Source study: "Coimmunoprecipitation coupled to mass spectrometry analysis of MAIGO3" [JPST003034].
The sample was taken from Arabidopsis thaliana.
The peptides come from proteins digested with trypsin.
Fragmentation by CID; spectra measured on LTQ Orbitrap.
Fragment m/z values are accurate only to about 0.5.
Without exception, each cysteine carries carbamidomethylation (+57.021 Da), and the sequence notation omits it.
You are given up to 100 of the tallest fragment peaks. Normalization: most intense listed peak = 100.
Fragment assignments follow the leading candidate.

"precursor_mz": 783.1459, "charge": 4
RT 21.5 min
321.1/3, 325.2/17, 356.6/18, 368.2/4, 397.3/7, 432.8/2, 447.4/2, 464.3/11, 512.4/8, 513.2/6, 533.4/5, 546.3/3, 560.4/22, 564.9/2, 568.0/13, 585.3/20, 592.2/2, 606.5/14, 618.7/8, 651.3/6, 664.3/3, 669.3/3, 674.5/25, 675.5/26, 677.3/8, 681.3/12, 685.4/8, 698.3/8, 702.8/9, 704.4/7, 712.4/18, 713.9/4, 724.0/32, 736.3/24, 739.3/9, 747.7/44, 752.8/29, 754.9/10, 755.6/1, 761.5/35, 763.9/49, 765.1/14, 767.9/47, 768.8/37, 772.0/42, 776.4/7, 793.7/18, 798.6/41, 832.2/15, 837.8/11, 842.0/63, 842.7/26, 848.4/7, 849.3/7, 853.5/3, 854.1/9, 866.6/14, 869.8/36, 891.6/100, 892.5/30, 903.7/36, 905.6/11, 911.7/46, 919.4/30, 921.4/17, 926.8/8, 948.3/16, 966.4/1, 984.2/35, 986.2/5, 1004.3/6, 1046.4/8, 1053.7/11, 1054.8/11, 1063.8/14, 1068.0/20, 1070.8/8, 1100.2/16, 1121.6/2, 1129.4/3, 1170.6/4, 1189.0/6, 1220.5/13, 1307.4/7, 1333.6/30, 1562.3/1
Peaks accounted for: 397.3 y3; 754.9 y13^2+; 798.6 y14^2+; 842.0 y15^2+; 891.6 y16^2+; 618.7 y17^3+; 984.2 y18^2+; 761.5 y22^3+; 685.4 b6; 1004.3 b9; 674.5 b13^2+; 724.0 b14^2+; 1189.0 b23^2+
First choice: LIEEEAYGVASNAVSSDDDGIKILELYSK selected as M+1 - 0.90
Mods: none | Formula: C137H218N32O51 | Share of listed intensity explained: 26% | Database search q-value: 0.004 | Order not fixed by the main ion series: L1-A6, G8-V9, A10-S11, D17-I23, L24-L26, Y27-K29